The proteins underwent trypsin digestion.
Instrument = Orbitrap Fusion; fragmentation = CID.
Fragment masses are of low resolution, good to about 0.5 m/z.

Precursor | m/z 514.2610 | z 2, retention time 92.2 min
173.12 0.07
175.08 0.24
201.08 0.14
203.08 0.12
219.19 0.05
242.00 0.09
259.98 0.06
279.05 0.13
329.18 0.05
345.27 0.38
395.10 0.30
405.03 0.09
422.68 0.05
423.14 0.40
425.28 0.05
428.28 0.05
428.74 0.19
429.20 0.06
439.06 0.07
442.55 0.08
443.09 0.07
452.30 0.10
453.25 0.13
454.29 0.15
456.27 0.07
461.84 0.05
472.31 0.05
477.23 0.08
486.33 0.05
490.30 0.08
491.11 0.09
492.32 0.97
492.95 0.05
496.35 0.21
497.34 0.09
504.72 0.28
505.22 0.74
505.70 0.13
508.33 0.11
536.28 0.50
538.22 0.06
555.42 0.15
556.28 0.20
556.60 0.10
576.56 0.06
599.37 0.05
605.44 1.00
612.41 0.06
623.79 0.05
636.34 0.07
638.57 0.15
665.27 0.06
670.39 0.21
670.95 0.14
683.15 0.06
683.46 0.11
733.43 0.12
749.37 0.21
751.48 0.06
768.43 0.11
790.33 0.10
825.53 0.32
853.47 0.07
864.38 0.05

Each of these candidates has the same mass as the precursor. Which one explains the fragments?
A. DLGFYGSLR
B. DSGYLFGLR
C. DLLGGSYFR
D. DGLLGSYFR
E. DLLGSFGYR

Choice B (DSGYLFGLR).

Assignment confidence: 0.99
Peak assignments: {"a(2) or y(1)": 175.08, "b(2)": 203.08, "b(3)": 259.98, "y(3)": 345.27, "b(4)": 423.14, "y(4)": 492.32, "prec-H2O 2+": 505.22, "b(5)": 536.28, "y(5)": 605.44, "b(6)-H2O": 665.27, "b(6)": 683.46, "y(6)-NH3": 751.48, "y(6)": 768.43, "y(7)": 825.53, "b(8)": 853.47}